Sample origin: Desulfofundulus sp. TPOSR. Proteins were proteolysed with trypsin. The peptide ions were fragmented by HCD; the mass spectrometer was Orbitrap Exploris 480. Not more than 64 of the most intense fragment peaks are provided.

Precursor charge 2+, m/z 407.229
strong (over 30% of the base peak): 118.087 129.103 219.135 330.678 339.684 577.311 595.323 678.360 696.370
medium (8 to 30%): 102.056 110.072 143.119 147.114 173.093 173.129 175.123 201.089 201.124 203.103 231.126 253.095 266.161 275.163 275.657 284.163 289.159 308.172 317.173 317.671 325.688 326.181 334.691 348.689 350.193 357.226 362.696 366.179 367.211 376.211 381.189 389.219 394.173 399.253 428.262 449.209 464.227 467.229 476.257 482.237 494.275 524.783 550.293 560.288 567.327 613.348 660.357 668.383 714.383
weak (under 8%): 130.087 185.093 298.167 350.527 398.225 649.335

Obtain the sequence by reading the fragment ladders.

The precursor appears at m/z 407.229 with charge 2+; its neutral mass is 812.443 Da.

In the b series, reading runs from the N-terminus and begins at a proton (1.007):
b2 266.161: +265.154 = tentatively H + K, order unknown
b3 381.189: +115.028 = D
b4 494.275: +113.086 = L/I
b5 595.323: +101.048 = T
b6 696.370: +101.047 = T
Taking water and the last b ion from MH+ leaves 99.07 = V

Sequence with mass gaps: <gap 265.154>DLTTV. Leu and Ile weigh the same, so both are written L.

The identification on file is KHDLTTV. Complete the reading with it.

KH accounts for the 265.154 gap (calc. 265.154).
Peptide mass: 812.439 Da (calculated).

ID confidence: very likely
Assigned peaks: 110.07 [imm H] | 118.09 [y1] | 185.09 [internal TT-H2O] | 201.12 [y2-H2O] | 203.10 [internal TT] | 219.14 [y2] | 253.10 [internal HD] | 266.16 [b2] | 289.16 [b5-H2O²⁺] | 298.17 [b5²⁺] | 339.68 [b6-H2O²⁺] | 348.69 [b6²⁺] | 366.18 [internal HDL] | 381.19 [b3] | 398.23 [parent-H2O²⁺] | 467.23 [internal HDLT] | 494.28 [b4] | 567.33 [a5] | 577.31 [b5-H2O] | 595.32 [b5] | 678.36 [b6-H2O] | 696.37 [b6]